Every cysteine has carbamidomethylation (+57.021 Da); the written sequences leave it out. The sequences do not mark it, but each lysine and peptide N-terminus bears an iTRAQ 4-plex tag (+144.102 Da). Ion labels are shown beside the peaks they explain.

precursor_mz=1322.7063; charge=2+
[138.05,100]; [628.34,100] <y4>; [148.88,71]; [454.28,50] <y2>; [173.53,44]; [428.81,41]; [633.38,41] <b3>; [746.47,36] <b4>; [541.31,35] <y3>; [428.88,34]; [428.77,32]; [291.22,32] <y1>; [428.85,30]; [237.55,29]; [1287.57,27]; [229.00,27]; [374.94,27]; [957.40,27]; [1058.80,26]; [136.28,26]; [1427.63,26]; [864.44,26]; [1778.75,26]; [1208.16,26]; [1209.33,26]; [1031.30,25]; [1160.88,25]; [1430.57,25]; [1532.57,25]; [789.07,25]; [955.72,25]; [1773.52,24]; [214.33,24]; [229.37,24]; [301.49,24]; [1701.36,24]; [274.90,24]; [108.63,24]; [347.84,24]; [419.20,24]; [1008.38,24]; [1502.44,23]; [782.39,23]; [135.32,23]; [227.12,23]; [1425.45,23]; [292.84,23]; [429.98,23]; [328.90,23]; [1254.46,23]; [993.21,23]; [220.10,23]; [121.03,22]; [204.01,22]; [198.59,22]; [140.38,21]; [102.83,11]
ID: SKELTTEIDNNIEQISSYK - highly likely, 90%
Modified residues: only the fixed ones
Molecular formula: C106[13C]9H190N27[15N]3O40
Theoretical neutral mass: 2643.3969 Da
Precursor error: +0.4 ppm
Intensity explained: 17%
Bond coverage: 6 of 18
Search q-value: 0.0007
Protein match: Keratin, type I cytoskeletal 10 (KRT10, P13645)
Position in protein: 344-362
Organism: Homo sapiens

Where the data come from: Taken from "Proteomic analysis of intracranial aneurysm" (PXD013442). Organism: Homo sapiens. Enzyme used for proteolysis: trypsin. Recorded with HCD fragmentation (instrument: LTQ Orbitrap).